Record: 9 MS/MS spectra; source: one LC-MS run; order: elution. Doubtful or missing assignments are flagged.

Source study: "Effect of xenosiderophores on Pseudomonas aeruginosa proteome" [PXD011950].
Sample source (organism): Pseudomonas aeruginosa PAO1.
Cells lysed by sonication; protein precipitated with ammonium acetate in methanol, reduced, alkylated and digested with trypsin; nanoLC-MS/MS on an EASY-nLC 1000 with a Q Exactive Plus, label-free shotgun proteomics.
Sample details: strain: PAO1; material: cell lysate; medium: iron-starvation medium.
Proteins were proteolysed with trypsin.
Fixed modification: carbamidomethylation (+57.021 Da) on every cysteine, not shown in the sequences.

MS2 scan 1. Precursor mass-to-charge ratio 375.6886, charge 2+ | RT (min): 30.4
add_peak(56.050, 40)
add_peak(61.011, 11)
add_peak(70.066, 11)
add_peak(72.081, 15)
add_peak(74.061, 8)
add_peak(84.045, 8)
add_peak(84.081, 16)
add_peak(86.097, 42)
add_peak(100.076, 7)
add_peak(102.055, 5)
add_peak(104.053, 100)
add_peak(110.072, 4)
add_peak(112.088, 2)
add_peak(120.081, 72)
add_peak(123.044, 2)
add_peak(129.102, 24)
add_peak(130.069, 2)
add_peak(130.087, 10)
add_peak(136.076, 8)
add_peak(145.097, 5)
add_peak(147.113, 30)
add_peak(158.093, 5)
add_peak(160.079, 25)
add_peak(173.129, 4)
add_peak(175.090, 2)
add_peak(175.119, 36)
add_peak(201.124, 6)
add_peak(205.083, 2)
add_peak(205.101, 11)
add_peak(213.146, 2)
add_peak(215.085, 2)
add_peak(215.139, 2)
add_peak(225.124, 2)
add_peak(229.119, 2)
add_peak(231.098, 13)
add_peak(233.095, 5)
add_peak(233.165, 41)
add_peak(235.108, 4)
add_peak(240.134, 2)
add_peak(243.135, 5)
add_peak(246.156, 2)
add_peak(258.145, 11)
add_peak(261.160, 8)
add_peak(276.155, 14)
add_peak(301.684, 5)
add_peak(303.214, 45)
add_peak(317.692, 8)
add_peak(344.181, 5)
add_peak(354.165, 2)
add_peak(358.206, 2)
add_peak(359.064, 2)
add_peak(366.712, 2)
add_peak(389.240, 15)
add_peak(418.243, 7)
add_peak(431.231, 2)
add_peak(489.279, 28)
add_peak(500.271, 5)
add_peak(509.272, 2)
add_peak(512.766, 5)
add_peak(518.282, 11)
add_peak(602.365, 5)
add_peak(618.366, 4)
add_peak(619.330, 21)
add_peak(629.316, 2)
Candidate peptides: unknown

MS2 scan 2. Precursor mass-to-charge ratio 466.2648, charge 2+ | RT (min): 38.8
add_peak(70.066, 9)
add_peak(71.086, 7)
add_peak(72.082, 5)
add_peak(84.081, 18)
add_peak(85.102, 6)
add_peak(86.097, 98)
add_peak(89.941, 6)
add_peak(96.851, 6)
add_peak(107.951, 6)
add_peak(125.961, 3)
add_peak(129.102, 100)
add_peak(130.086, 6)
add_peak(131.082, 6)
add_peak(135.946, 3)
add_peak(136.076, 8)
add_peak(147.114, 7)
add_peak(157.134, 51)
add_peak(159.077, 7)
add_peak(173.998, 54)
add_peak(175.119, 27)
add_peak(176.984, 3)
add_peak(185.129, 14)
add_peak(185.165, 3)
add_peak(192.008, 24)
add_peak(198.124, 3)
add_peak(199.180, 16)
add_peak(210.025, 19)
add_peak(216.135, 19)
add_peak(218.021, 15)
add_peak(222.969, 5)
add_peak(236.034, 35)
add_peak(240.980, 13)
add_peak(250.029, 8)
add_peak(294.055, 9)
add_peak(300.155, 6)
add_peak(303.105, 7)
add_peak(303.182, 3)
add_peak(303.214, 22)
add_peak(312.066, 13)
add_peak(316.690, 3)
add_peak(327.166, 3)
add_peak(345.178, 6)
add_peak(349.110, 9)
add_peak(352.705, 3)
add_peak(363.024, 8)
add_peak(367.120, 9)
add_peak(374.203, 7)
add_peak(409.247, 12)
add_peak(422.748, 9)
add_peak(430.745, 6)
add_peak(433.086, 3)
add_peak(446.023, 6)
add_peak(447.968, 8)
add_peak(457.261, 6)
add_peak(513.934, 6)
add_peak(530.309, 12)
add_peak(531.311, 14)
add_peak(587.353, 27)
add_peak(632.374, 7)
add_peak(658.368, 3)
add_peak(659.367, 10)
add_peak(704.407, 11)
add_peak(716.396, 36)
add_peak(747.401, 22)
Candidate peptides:
1) ALDTLDKR 60%
2) SKEGLIER 5%
3) something unlisted 35%
Another sequence also explains some of the peaks.
Ion assignments, taking the likeliest candidate:
  84.081 imm K-NH3
  86.097 imm L/I
  157.134 a2
  175.119 y1
  185.129 b2
  300.155 b3
  303.214 y2
  316.690 y5++
  374.203 y6++
  430.745 y7++
  457.261 p-H2O++
  632.374 y5
  747.401 y6

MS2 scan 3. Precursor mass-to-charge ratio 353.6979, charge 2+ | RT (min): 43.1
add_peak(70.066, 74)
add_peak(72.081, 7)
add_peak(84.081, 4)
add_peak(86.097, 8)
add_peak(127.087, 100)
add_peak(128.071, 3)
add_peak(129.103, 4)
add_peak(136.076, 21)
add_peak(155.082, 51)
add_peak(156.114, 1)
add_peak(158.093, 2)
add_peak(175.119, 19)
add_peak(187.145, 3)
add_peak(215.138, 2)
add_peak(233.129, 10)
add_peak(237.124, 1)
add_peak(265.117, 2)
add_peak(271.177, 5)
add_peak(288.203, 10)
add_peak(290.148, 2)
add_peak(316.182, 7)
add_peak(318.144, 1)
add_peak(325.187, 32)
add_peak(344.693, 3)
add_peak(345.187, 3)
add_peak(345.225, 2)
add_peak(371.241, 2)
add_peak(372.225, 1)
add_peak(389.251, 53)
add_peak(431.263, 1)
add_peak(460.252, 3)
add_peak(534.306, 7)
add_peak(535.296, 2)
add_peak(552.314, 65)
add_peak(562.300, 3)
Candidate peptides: unidentified

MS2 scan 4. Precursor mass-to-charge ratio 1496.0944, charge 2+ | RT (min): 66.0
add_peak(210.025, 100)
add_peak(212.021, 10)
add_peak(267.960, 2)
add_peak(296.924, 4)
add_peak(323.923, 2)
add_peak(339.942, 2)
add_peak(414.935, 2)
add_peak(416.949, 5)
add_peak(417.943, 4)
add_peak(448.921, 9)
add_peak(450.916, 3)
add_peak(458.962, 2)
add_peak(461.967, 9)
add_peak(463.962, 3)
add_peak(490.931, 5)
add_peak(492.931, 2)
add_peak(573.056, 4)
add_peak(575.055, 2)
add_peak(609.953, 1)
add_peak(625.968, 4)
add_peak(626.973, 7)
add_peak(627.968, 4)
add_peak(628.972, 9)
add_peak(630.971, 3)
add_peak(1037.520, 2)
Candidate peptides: no reliable match

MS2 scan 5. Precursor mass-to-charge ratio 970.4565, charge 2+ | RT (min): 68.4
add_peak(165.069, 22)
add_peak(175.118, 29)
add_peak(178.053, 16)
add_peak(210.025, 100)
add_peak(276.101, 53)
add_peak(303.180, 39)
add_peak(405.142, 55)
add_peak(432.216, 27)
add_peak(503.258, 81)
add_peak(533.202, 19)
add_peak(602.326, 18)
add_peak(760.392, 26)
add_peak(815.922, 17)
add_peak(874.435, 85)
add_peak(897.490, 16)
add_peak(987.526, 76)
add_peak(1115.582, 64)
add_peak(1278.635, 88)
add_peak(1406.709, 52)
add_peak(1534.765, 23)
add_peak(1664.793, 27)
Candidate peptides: unidentified

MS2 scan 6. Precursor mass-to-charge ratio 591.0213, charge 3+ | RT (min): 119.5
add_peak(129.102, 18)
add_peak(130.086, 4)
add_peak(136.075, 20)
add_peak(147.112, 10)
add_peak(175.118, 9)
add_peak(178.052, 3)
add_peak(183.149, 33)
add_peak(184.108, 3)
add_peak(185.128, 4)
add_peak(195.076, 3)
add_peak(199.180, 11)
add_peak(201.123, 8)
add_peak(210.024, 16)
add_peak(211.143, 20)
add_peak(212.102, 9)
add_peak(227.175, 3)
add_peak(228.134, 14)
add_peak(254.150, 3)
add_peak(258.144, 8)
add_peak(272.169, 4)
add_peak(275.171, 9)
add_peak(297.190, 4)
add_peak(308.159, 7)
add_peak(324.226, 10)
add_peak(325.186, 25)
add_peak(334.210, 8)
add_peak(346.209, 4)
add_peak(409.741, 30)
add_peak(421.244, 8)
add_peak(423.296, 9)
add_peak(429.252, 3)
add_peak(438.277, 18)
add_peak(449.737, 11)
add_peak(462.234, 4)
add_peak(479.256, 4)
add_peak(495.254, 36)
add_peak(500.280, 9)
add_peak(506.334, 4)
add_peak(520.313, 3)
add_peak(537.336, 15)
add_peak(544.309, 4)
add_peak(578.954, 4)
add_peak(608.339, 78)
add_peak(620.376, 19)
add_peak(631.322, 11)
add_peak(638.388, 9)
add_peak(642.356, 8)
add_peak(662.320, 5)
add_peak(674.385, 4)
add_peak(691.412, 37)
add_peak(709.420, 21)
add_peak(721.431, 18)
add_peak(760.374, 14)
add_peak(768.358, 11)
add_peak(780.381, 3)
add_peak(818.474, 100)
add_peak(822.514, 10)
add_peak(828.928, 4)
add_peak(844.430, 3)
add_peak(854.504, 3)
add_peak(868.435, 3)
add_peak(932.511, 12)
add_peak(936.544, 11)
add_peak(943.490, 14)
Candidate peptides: unassigned

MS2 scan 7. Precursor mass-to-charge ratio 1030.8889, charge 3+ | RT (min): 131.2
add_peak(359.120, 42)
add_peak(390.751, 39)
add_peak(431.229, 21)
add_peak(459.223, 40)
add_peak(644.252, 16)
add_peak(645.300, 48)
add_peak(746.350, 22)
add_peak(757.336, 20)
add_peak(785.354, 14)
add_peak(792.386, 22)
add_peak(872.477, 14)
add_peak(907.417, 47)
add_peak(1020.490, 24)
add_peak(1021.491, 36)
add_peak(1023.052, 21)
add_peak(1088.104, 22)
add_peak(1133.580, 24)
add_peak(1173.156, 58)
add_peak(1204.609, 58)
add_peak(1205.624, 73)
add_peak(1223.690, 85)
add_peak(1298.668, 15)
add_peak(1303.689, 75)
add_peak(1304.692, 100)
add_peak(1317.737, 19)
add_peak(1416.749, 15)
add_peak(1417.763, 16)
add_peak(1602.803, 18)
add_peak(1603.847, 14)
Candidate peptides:
1) (pyro)-QLAYWTGLLGGEQPVLELPFDRPRPVR 60%
2) something unlisted 40%
Ion assignments:
  390.751 y6++
  431.229 a4
  459.223 b4
  645.300 b5
  746.350 b6
  785.354 b7-H2O
  1023.052 y18-NH3++
  1088.104 y19++
  1173.156 y21++
  1223.690 y22++

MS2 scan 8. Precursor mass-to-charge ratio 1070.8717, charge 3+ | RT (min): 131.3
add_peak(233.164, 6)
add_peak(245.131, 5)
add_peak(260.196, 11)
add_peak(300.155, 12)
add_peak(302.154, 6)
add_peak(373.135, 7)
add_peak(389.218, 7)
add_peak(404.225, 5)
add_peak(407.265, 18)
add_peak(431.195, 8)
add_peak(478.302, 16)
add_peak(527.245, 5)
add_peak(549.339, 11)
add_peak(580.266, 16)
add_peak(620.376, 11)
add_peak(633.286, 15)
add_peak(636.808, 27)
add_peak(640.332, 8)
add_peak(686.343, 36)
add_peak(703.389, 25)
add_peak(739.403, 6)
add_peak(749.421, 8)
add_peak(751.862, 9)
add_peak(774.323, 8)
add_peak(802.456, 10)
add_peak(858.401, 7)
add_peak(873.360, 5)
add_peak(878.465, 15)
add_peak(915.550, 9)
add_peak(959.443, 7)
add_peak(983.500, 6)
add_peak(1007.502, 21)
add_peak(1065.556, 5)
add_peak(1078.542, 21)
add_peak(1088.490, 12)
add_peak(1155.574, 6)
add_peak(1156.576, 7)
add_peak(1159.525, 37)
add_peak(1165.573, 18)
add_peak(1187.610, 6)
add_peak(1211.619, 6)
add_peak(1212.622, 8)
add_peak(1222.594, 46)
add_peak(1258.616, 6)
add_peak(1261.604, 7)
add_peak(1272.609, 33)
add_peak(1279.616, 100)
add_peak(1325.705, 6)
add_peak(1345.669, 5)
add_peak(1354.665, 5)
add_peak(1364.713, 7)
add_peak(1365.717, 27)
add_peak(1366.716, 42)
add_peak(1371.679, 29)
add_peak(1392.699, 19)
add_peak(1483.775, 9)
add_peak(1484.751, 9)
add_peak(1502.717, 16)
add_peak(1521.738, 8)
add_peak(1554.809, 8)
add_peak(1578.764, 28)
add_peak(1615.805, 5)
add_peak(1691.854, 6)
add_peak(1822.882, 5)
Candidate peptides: no peptide assigned

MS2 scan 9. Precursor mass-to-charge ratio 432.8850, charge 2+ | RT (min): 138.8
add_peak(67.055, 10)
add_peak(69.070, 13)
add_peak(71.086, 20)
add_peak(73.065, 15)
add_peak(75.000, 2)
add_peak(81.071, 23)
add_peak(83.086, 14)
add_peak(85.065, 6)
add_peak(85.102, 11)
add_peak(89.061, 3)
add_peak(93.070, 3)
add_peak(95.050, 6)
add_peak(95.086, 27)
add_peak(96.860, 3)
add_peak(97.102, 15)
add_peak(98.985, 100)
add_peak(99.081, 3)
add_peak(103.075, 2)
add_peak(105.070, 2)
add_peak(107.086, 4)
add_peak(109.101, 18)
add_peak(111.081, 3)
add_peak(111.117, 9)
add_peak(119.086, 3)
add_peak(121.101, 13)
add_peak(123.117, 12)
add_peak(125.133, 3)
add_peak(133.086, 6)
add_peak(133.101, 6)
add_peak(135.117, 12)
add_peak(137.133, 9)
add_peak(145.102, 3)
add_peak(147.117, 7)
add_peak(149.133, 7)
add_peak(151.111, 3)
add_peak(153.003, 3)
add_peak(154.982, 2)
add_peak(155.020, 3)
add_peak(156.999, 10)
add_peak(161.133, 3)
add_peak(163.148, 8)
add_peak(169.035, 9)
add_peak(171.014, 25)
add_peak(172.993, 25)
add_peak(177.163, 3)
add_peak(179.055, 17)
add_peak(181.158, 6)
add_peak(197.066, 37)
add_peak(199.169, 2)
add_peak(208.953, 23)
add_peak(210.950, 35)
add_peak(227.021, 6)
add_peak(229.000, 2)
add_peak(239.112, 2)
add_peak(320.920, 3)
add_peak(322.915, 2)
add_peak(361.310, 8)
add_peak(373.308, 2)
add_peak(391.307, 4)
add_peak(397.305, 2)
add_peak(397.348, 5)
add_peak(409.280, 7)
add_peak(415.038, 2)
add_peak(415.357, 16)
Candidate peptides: unassigned